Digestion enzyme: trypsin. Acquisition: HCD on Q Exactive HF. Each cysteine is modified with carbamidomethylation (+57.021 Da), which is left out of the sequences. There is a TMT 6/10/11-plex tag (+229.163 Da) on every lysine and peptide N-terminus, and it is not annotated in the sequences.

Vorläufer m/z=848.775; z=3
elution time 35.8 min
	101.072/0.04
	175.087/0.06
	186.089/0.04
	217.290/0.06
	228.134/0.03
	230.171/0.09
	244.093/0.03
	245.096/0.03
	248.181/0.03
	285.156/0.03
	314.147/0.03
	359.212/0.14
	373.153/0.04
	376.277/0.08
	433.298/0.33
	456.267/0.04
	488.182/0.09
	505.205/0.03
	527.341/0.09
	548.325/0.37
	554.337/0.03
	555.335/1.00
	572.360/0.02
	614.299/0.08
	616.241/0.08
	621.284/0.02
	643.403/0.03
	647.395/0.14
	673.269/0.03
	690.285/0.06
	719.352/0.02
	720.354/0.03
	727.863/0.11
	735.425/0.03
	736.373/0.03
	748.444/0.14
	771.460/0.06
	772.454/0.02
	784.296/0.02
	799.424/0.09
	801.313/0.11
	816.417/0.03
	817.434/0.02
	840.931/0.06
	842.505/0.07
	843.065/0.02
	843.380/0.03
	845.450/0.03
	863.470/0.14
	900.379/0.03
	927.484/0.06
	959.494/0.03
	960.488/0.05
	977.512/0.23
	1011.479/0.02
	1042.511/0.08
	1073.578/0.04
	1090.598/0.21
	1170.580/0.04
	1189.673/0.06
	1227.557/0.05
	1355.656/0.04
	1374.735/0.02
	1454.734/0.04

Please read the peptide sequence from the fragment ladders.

A neutral mass of 2543.303 Da follows from the precursor at m/z 848.775 with charge 3+.

With water plus a proton (19.018) as the starting point, the y ladder from the C-terminus reads:
y1 376.277: +357.259 = K(+229.16)
y2 433.298: +57.021 = G
y3 548.325: +115.027 = D
y4 647.395: +99.070 = V
y5 748.444: +101.049 = T
y6 863.470: +115.026 = D
y7 977.512: +114.042 = N
y8 1090.598: +113.086 = L/I
y9 1189.673: +99.075 = V
y11 1374.735: +185.062 = a gap consistent with A + N, or G + Q
The whole peptide (MH+) lies 1169.58 above the last y ion, matching unidentified residues

Stepping through the b ions from the N-terminus, beginning from a proton (1.007):
b1 359.212: +358.205 = E with the terminal +229.16
b2 456.267: +97.055 = P
b3 555.335: +99.068 = V
b5 799.424: +244.089 = a gap consistent with D + E, or M(+15.99) + P
b6 927.484: +128.060 = Q
b7 1042.511: +115.027 = D
b8 1170.580: +128.069 = Q
b10 1355.656: +185.076 = a gap consistent with A + N, or G + Q

Sequence with mass gaps: EPV[244.089]QDQ[185.076]VLNDTVDGK. L = Leu or Ile.

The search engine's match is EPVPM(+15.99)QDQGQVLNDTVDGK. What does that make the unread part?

244.089 = PM(+15.99) (calculated 244.088)
185.076 = GQ (calculated 185.080)
The peptide's calculated mass is 2543.294 Da.

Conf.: 99%
Peak annotations: {"101.072": "imm Q", "186.089": "internal QG", "228.134": "internal QV", "230.171": "intact tag", "244.093": "internal QD", "245.096": "internal PM(+15.99)", "285.156": "internal GQV", "314.147": "internal QGQ", "359.212": "b1", "373.153": "internal PM(+15.99)Q", "376.277": "y1", "433.298": "y2", "456.267": "b2", "488.182": "internal PM(+15.99)QD", "527.341": "a3", "548.325": "y3", "555.335": "b3", "616.241": "internal PM(+15.99)QDQ", "647.395": "y4", "735.425": "b5-CH4SO", "748.444": "y5", "799.424": "b5", "863.470": "y6", "927.484": "b6", "960.488": "y7-NH3", "977.512": "y7", "1042.511": "b7", "1073.578": "y8-NH3", "1090.598": "y8", "1170.580": "b8", "1189.673": "y9", "1355.656": "b10", "1374.735": "y11"}